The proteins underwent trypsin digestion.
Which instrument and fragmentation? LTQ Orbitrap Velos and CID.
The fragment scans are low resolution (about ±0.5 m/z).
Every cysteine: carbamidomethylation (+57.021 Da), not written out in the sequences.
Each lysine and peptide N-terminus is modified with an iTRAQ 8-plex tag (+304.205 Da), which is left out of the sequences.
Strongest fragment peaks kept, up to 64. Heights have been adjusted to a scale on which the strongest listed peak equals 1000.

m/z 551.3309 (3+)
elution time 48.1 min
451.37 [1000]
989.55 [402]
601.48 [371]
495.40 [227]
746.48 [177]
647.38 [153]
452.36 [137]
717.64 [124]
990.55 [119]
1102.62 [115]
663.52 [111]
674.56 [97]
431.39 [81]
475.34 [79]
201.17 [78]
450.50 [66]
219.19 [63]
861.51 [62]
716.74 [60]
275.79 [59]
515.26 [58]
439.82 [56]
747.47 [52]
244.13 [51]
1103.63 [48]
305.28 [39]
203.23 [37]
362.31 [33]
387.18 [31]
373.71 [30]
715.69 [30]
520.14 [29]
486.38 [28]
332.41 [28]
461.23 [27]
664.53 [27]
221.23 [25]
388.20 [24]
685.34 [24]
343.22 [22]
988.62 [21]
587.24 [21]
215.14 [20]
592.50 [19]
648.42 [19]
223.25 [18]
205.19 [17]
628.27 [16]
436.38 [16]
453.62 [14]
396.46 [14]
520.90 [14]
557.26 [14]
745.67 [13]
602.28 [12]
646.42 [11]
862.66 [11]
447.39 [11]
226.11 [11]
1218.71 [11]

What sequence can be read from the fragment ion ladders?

The precursor's neutral mass is 1650.971 Da, given m/z 551.3309 and charge 3+.

b ladder, read from the N-terminal end, beginning with a proton (1.007):
b1 362.31: +361.30 = G with the terminal +304.21
b2 475.34: +113.03 = L/I
b4 647.38: +172.04 = maybe A + T, or D + G; order not shown
b5 746.48: +99.10 = V
b6 861.51: +115.03 = D
b7 989.55: +128.04 = Q
b8 1102.62: +113.07 = L/I
Difference between MH+ less water and the last b ion: 531.35 = maybe K(+304.21) + V; order not shown

Partial sequence: GL(172.04 Da)VDQL(531.35 Da). L = Leu or Ile.

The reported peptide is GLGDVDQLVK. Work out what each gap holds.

172.04 = GD (calculated 172.048)
531.35 = VK[iTRAQ8plex] (calculated 531.369)
Whole peptide: calculated 1650.977 Da, measured 1650.971.

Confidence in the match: high, 99%
What each peak is:
451.37	y1
989.55	b7
601.48	b9++
495.40	b7++
746.48	b5
647.38	b4
452.36	y1 isotope
990.55	b7 isotope
1102.62	b8
663.52	y3
431.39	b6++
475.34	b2
861.51	b6
275.79	y2++
747.47	b5 isotope
362.31	b1
373.71	b5++
486.38	b7-H2O++
332.41	y3++
664.53	y3 isotope
988.62	y6-NH3
648.42	b4 isotope
862.66	b6 isotope